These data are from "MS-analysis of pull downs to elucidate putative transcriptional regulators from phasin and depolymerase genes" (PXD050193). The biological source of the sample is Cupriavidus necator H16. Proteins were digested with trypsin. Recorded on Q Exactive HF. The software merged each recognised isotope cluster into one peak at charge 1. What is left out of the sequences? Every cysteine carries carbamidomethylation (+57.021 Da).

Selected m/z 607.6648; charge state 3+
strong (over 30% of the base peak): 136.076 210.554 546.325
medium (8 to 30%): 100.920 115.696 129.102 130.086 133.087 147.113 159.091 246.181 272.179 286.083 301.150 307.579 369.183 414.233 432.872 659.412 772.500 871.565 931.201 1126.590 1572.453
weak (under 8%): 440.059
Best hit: WLDDGLSYVIIGTAAVK, fairly high
Chemical formula: C85H133N19O25; Calculated mass: 1819.9720 Da; Matched intensity: 63%; Bonds covered: 6 of 16; Protein match: 1-(5-phosphoribosyl)-5-[(5-phosphoribosylamino)methylideneamino] imidazole-4-carboxamide isomerase (hisA, Q0K692); Order not shown by the fragments: W1-Y8, G12-A15
Peak assignments: 129.10: y1-H2O | 130.09: y1-NH3 | 136.08: immonium Y | 147.11: y1 | 159.09: immonium W | 246.18: y2 | 272.18: a2 | 301.15: GTAA internal | 546.33: y6 | 659.41: y7 | 772.50: y8 | 871.57: y9